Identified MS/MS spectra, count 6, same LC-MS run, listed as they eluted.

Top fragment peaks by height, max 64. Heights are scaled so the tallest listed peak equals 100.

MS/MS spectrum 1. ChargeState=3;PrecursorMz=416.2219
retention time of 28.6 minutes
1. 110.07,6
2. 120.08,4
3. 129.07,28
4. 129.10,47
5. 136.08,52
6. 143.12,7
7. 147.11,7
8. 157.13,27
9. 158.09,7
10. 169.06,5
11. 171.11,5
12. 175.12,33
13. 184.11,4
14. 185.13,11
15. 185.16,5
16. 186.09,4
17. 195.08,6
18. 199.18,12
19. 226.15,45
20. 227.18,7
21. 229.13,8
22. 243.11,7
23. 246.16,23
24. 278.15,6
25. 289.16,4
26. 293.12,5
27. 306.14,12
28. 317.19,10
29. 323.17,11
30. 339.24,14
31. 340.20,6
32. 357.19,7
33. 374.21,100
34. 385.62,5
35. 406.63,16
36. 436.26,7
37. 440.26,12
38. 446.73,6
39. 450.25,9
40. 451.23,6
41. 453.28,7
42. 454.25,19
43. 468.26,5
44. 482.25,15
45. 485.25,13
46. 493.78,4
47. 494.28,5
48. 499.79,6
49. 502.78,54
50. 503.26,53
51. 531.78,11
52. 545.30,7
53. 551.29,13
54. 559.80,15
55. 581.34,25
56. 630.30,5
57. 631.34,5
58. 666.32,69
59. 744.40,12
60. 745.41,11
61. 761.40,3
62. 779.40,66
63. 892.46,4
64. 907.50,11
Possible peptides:
1) GANPKIYEGAAR (confidence 99%)
Modified residues: none | Elemental formula: C54H87N17O17 | Share of listed intensity explained: 72% | Bonds covered: 10 of 11 | Observed mass: 1245.644 Da
Ion assignments: 175.12 y1+, 246.16 y2+, 317.19 y3+, 374.21 y4+, 503.26 y5+, 666.32 y6+, 779.40 y7+, 907.50 y8+, 454.25 y8++, 502.78 y9++, 559.80 y10++, 129.07 b2+, 243.11 b3+, 468.26 b5+, 581.34 b6+, 744.40 b7+, 158.09 y1-NH3+, 229.13 y2-NH3+, 357.19 y4-NH3+, 485.25 y5-H2O+, 761.40 y7-H2O+, 493.78 y9-H2O++, 551.29 y10-NH3++, 451.23 b5-NH3+, 440.26 a5+, 186.09 internal AN, 226.15 internal PK, 293.12 internal YE, 339.24 internal PKI, 340.20 internal NPK, 453.28 internal NPKI, 631.34 internal PKIYE, 136.08 immonium Y, 494.28 y9-H2O++ iso1

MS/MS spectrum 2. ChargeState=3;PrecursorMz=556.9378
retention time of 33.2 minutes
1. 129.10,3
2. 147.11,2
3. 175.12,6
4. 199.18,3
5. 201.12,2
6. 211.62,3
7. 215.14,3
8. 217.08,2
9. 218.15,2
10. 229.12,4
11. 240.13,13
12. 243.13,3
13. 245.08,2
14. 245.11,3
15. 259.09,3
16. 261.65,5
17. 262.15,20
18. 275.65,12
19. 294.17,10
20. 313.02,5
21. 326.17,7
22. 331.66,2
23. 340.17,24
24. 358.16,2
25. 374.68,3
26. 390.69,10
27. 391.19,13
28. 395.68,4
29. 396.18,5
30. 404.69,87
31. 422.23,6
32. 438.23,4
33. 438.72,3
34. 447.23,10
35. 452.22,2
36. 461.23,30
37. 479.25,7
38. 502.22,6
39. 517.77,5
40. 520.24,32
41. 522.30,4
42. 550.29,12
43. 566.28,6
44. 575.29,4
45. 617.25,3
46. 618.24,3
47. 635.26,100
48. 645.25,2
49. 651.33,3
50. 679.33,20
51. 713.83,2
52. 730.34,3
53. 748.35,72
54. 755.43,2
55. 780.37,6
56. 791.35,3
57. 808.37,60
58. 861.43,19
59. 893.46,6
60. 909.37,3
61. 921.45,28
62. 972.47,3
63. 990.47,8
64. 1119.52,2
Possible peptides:
1) RHQGAEELLDEESR (confidence 99%)
Modified residues: none | Elemental formula: C67H109N23O27 | Share of listed intensity explained: 91% | Bonds covered: 12 of 13 | Observed mass: 1667.792 Da
Ion assignments: 175.12 y1+, 262.15 y2+, 391.19 y3+, 520.24 y4+, 635.26 y5+, 748.35 y6+, 374.68 y6++, 861.43 y7+, 990.47 y8+, 1119.52 y9+, 294.17 b2+, 422.23 b3+, 211.62 b3++, 479.25 b4+, 240.13 b4++, 550.29 b5+, 275.65 b5++, 679.33 b6+, 340.17 b6++, 808.37 b7+, 404.69 b7++, 921.45 b8+, 461.23 b8++, 517.77 b9++, 575.29 b10++, 502.22 y4-H2O+, 617.25 y5-H2O+, 618.24 y5-NH3+, 730.34 y6-H2O+, 972.47 y8-H2O+, 331.66 b6-NH3++, 395.68 b7-H2O++, 396.18 b7-NH3++, 452.22 b8-H2O++, 566.28 b10-H2O++, 651.33 a6+, 780.37 a7+, 893.46 a8+, 201.12 internal LD-CO, 215.14 internal EL-CO, 217.08 internal ES, 229.12 internal LD, 243.13 internal EL, 245.08 internal DE, 259.09 internal EE, 358.16 internal LDE

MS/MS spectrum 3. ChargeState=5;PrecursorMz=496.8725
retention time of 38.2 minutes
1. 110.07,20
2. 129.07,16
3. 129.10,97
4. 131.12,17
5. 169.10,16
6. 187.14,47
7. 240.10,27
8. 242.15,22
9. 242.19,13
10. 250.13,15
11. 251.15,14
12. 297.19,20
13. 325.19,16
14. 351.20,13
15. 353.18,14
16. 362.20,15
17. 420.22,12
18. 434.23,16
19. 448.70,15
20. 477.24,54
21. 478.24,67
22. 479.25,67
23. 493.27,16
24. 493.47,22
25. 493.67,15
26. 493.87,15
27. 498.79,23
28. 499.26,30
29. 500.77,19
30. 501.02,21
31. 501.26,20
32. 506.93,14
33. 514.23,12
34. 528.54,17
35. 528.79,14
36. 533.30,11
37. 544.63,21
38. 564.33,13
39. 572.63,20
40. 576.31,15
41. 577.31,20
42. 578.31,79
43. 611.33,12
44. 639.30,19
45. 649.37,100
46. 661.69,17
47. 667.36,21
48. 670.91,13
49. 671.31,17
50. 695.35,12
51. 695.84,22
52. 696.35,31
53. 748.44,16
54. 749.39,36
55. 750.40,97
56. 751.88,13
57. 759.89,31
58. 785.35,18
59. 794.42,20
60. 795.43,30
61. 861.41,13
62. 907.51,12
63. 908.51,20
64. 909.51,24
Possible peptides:
1) [Gln->pyro-Glu]-QQIKPAVTIKLHLNQNGDHNTK (confidence 99%)
Modified residues: cyclisation to pyroglutamate on the N-terminus | Elemental formula: C108H178N34O33 | Share of listed intensity explained: 42% | Bonds covered: 15 of 21 | Observed mass: 2479.326 Da
Ion assignments: 362.20 y3+, 499.26 y4+, 250.13 y4++, 671.31 y6+, 785.35 y7+, 514.23 y9++, 639.30 y11++, 695.84 y12++, 759.89 y13++, 506.93 y13+++, 544.63 y14+++, 611.33 y16+++, 667.36 y18+++, 240.10 b2+, 353.18 b3+, 649.37 b6+, 325.19 b6++, 748.44 b7+, 670.91 b12++, 129.10 y1-H2O+, 448.70 y8-NH3++, 493.27 prec-H2O^5, 493.47 prec-NH3^5, 297.19 internal KPA, 110.07 immonium H, 493.67 prec-NH3^5 iso1, 493.87 prec-NH3^5 iso2, 696.35 y12++ iso1

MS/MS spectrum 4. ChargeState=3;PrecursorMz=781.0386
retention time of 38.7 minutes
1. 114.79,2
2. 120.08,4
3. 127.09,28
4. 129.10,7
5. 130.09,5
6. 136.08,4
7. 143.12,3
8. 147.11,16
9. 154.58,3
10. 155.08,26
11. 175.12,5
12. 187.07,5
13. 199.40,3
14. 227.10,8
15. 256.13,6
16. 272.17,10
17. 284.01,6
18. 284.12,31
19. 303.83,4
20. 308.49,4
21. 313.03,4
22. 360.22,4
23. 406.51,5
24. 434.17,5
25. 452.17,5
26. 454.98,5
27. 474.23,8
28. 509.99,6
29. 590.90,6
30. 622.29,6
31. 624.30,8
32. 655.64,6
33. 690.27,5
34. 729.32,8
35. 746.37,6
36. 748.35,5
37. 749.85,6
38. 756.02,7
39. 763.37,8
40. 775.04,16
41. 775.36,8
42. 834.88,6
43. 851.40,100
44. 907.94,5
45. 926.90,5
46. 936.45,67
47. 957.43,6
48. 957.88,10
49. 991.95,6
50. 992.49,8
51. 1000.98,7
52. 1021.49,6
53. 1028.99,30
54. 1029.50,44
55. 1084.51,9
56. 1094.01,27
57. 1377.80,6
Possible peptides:
1) GPEGQGLPEVETREDEEQNVK picked at isotope +1 (confidence 90%)
Modified residues: none | Elemental formula: C96H154N28O40 | Share of listed intensity explained: 62% | Bonds covered: 9 of 20 | Observed mass: 2340.094 Da (M+1 peak)
Ion assignments: 147.11 y1+, 360.22 y3+, 746.37 y6+, 624.30 y10++, 851.40 y14++, 907.94 y15++, 936.45 y16++, 1028.99 y18++, 155.08 b2+, 284.12 b3+, 129.10 y1-H2O+, 130.09 y1-NH3+, 1084.51 y19-H2O++, 452.17 b5-NH3+, 127.09 a2+, 256.13 a3+, 187.07 internal EG, 227.10 internal PE, 1029.50 y18++ iso1

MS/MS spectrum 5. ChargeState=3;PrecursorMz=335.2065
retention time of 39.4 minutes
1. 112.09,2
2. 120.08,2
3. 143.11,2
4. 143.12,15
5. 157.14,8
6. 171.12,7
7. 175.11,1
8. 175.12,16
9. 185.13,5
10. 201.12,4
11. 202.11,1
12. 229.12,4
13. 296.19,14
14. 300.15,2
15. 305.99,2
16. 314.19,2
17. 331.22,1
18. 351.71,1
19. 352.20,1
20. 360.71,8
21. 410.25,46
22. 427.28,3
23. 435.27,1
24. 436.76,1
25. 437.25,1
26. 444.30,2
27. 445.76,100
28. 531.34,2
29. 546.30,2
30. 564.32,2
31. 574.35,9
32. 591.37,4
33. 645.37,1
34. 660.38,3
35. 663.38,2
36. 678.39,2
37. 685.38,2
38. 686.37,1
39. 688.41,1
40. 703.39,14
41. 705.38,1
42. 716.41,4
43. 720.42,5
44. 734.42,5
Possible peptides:
1) IAVEFLRR (confidence 99%)
Modified residues: none | Elemental formula: C46H78N14O11 | Share of listed intensity explained: 79% | Bonds covered: 7 of 7 | Observed mass: 1002.598 Da
Ion assignments: 175.12 y1+, 331.22 y2+, 444.30 y3+, 591.37 y4+, 296.19 y4++, 720.42 y5+, 360.71 y5++, 410.25 y6++, 445.76 y7++, 185.13 b2+, 314.19 y2-NH3+, 427.28 y3-NH3+, 574.35 y4-NH3+, 703.39 y5-NH3+, 351.71 y5-H2O++, 352.20 y5-NH3++, 436.76 y7-H2O++, 437.25 y7-NH3++, 201.12 internal VE-CO, 229.12 internal VE, 300.15 internal AVE, 546.30 internal EFLR

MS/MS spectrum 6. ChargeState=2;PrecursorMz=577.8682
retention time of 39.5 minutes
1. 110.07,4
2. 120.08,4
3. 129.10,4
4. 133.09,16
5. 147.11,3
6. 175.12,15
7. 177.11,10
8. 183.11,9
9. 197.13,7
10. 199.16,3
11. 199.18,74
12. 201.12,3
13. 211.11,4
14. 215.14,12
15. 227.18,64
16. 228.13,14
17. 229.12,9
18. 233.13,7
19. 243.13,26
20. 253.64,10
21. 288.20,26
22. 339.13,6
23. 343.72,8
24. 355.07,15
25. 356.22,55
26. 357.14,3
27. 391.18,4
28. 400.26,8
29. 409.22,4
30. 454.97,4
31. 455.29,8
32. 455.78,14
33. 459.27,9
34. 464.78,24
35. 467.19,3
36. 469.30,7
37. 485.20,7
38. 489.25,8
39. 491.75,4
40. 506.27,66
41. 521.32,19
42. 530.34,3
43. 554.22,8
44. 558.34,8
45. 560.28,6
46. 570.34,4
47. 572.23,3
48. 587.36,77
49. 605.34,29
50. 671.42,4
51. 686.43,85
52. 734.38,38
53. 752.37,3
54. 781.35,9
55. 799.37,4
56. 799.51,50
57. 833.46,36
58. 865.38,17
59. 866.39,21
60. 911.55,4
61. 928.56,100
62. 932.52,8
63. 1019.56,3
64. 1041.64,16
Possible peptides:
1) ILEIVGNIRK (confidence 99%)
Modified residues: none | Elemental formula: C52H95N15O14 | Share of listed intensity explained: 58% | Bonds covered: 7 of 9 | Observed mass: 1153.722 Da
Ion assignments: 147.11 y1+, 530.34 y4+, 587.36 y5+, 686.43 y6+, 343.72 y6++, 799.51 y7+, 400.26 y7++, 928.56 y8+, 464.78 y8++, 1041.64 y9+, 521.32 y9++, 227.18 b2+, 356.22 b3+, 469.30 b4+, 129.10 y1-H2O+, 570.34 y5-NH3+, 455.78 y8-H2O++, 199.18 a2+, 215.14 internal LE-CO, 243.13 internal LE, 455.29 internal LEIV
Another precursor seems to contribute: INPDGSQSVVEVPYAR [z=3] - 175.12 y1+, 228.13 b2+, 409.22 y3+, 506.27 y4+, 605.34 y5+, 734.38 y6+, 833.46 y7+, 932.52 y8+

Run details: The sample originates from Homo sapiens. Proteolysis was carried out with trypsin. Method used for fragmentation: HCD.